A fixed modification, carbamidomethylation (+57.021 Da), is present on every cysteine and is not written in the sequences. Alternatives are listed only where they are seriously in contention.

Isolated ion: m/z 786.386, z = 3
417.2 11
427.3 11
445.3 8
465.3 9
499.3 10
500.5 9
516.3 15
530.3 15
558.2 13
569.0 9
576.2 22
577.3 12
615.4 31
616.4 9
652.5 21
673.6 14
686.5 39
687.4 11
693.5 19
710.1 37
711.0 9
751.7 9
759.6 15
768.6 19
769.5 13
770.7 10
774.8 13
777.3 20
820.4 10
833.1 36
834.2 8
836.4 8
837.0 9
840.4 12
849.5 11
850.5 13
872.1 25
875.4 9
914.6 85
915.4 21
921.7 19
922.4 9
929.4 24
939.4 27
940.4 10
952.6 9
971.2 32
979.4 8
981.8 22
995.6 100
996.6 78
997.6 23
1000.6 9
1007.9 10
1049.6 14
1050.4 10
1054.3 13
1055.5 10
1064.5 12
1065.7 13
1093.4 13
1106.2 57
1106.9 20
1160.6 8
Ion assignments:
417.2: b4
499.3: y4-NH3
516.3: y4
530.3: b5
576.2: b10^2
615.4: y5
616.4: y5 iso1
652.5: y11^2
686.5: y6
687.4: y6 iso1
710.1: y12^2
759.6: y13^2
833.1: y14^2
836.4: b14^2
840.4: b7
849.5: y7
872.1: b15^2
914.6: y15^2
921.7: b16^2
939.4: b8
940.4: b8 iso1
971.2: y16^2
1049.6: b18^2
1093.4: y9
1106.2: b19^2
Candidate sequences:
1. GMEVIYM(ox)VDPIDEYAVQQLK	99%
Elemental formula: C105H165N23O34S2
Bonds covered: 14 of 19
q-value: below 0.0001
Precursor neutral mass: 2356.136 Da
Residues whose order the peaks leave open: G1-V4, D12-E13

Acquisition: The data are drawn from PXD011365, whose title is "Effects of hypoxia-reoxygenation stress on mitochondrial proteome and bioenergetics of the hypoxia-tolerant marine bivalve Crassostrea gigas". The biological material was derived from Magallana gigas. Sample conditions: material: gill mitochondria; extract: phosphoprotein-enriched mitochondrial proteins. Digestion of the proteins employed trypsin. Low-resolution MS/MS; allow 0.5 m/z on fragment masses.